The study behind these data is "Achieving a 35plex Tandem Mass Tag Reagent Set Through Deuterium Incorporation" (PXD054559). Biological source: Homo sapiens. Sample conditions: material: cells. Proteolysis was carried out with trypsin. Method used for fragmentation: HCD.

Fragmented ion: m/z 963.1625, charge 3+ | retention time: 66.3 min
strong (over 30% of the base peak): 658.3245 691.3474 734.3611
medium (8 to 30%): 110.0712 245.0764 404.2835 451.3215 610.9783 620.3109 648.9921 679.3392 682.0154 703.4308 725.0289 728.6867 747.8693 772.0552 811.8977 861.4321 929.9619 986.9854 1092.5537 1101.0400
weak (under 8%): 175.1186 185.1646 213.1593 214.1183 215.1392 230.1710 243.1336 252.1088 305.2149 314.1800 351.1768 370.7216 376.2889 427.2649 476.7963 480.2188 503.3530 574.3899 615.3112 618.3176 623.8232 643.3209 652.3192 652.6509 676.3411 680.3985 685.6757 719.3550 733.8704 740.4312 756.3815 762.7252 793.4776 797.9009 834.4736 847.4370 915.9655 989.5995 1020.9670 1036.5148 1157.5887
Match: (+304.21)-VVAEMEEHQHQVHNVEIVVLED (0.99)
PTMs: a TMTpro tag on the N-terminus
Formula: C119[13C]7H200N32[15N]2O41S
Share of listed intensity explained: 33%
Backbone bonds with an ion: 16 of 21
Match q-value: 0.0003
Organism: Homo sapiens
Measured neutral mass: 2886.466 Da
Peak labels:
861.43	b12++
110.07	imm(H)
811.90	b11++
404.28	b1+
1092.55	b7+
929.96	b13++
1101.04	b16++
679.34	b9++
245.08	y2-H2O+
703.43	b4+
747.87	b10++
986.99	b14++
615.31	b8++
480.22	HNVE internal
305.21	cleaved tag
1036.51	b15++
503.35	b2+
376.29	a1+
834.47	b5+
1157.59	b17++
351.18	VHN internal
574.39	b3+